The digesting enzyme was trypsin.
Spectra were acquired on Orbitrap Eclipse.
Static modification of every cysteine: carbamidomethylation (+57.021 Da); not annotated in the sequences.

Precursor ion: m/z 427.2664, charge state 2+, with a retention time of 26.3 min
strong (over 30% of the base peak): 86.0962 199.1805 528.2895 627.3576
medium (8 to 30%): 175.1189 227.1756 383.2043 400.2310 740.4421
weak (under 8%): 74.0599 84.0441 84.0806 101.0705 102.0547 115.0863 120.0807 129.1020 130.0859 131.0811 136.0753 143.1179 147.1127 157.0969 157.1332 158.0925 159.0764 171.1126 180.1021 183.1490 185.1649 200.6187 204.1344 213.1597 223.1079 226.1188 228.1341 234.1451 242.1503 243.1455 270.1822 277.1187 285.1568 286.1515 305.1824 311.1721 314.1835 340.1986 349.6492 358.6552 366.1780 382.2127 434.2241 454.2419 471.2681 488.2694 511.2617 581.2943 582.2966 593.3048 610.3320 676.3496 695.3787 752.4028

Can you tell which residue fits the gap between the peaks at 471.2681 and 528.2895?
Subtraction gives 57.0214, which matches the residue mass of glycine (G) (57.0215).

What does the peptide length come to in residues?
The peptide has 8 residues.

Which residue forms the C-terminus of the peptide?
Arginine (R)

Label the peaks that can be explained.
175.1189 [y1], 400.2310 [y3], 471.2681 [y4], 528.2895 [y5], 627.3576 [y6], 314.1835 [y6^2], 740.4421 [y7], 227.1756 [b2], 158.0925 [y1-17], 286.1515 [y2-17], 383.2043 [y3-17], 454.2419 [y4-17], 511.2617 [y5-17], 610.3320 [y6-17], 199.1805 [a2], 129.1020 [int(VG-28)], 157.0969 [int(VG)], 185.1649 [int(LV-28)], 213.1597 [int(LV)], 226.1188 [int(PQ)], 228.1341 [int(VGA)], 270.1822 [int(LVG)], 84.0441 [imm(Q-17)], 86.0962 [imm(L/I)], 101.0705 [imm(Q)]

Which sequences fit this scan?
ILVGAPQR
Certainty: 0.99

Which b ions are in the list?
b2.

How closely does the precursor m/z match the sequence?
With a calculated m/z of 427.2663, the error comes to +0.1 ppm.

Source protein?
Fungal lipase-like domain-containing protein (KIW84_046151, A0A9D4XMC4, Pisum sativum), residues 654 to 661 (other genes whose proteins hold it: 1).